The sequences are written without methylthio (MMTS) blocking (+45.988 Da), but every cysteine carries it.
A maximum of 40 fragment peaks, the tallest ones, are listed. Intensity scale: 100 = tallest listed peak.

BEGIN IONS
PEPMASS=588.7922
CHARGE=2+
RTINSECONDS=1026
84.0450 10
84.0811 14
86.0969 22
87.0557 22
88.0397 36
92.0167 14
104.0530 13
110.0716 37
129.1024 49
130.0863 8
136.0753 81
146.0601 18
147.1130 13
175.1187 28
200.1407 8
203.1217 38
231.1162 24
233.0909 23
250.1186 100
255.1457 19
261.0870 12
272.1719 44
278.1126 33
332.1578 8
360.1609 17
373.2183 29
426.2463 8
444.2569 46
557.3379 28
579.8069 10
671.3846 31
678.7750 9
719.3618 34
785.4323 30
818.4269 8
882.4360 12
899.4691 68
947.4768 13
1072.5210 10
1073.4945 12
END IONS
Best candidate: YNNNNLATPR
P(correct): 0.99
Close rivals: -
Molecular formula: C49H77N17O17
Intensity explained: 59%
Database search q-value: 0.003
Taxon: Diaphorina citri
Observed mass: 1175.570 Da
Order not fixed by the main ion series: Y1-N2
Matched peaks: {"86.0969": "Imm-L/I", "87.0557": "Imm-N", "136.0753": "Imm-Y", "175.1187": "y1", "250.1186": "a2", "255.1457": "y2-17", "261.0870": "b2-17", "272.1719": "y2", "278.1126": "b2", "373.2183": "y3", "426.2463": "y4-18", "444.2569": "y4", "557.3379": "y5", "671.3846": "y6", "785.4323": "y7", "882.4360": "y8-17", "899.4691": "y8"}

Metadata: The sample analysed here came from Diaphorina citri. The digesting enzyme was trypsin. The mass spectrometer used for acquisition was Q Exactive.